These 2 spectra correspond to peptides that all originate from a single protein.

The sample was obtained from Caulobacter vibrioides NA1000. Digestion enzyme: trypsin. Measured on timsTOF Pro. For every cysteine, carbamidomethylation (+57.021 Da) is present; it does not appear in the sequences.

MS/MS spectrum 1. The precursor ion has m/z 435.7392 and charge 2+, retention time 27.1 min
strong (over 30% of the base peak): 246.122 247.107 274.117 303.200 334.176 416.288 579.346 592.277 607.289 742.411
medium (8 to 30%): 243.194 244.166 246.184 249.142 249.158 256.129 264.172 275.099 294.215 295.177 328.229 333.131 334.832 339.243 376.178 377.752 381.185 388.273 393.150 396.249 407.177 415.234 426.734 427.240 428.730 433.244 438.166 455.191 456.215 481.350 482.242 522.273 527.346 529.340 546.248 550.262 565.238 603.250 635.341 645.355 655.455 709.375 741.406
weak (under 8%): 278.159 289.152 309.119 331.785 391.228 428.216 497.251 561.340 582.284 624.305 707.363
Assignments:
y2	246.184
b2-H2O	274.117
b2-NH3	275.099
y3	303.200
internal YLG	334.176
y4	416.288
precursor-H2O 2+	426.734
internal YLGV	433.244
b3-NH3	438.166
b3	455.191
b4-H2O	550.262
y5	579.346
b5-H2O	607.289
y6	742.411
Match: QYYLGVK [near certain, 99%]

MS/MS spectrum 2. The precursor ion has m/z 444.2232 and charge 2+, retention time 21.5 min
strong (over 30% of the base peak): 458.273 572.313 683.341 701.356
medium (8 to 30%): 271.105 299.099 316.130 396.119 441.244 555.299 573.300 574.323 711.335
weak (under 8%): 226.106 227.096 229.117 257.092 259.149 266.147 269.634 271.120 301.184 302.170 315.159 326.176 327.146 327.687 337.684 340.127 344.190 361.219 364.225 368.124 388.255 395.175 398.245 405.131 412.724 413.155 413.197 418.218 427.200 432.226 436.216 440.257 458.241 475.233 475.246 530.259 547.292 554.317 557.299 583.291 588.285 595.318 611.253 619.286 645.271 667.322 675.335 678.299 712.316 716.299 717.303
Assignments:
b2	316.130
y3-NH3	344.190
y3	361.219
y4-H2O	440.257
y4-NH3	441.244
y4	458.273
y5	572.313
y6-H2O	683.341
y6	701.356
Match: WENPSVR [near certain, 99%]

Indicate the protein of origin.
TonB-dependent receptor (CCNA_00451, A0A0H3C3S0).

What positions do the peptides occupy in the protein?
WENPSVR (250-256), QYYLGVK (1004-1010).

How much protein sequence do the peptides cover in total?
They account for 14 of the protein's 1013 residues (1%).